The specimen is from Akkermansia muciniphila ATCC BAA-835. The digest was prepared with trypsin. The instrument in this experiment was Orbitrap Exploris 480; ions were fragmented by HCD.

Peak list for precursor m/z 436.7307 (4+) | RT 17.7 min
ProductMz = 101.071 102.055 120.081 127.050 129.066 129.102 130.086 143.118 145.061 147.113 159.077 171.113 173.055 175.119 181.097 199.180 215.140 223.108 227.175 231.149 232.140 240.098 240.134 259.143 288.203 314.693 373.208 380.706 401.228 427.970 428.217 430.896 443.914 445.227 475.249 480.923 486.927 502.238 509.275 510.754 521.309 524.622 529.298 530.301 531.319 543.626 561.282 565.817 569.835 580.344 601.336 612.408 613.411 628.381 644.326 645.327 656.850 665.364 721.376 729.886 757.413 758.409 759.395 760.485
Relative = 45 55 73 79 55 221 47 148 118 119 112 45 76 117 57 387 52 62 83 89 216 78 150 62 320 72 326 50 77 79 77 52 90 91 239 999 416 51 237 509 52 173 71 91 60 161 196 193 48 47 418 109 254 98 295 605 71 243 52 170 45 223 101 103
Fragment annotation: 101.071: immonium Q, 102.055: immonium E, 145.061: a2, 173.055: b2, 175.119: y1, 232.140: y2, 380.706: y6²⁺, 401.228: y10³⁺, 428.217: internal GLEQ, 443.914: y11³⁺, 445.227: y7²⁺, 486.927: y12³⁺, 509.275: y8²⁺, 524.622: y13³⁺, 543.626: y14³⁺, 565.817: y9²⁺, 601.336: y10²⁺, 656.850: y11-NH3²⁺, 665.364: y11²⁺, 721.376: y12-NH3²⁺, 729.886: y12²⁺
Ranking:
- DGLEQALKEREKDGR (confidence 99%)
Molecular formula: C71H122N24O27
Mass error: +1.5 ppm
Cleavages seen: 11 of 14
Protein's organism: Akkermansia muciniphila
Order taken from the database: R10-D13
Further peaks fit a co-eluting peptide: LLDGVPEK/2 at m/z 435.75, with 147.113: y1, 227.175: b2, 373.208: y3, 529.298: y5, 644.326: y6, 757.413: y7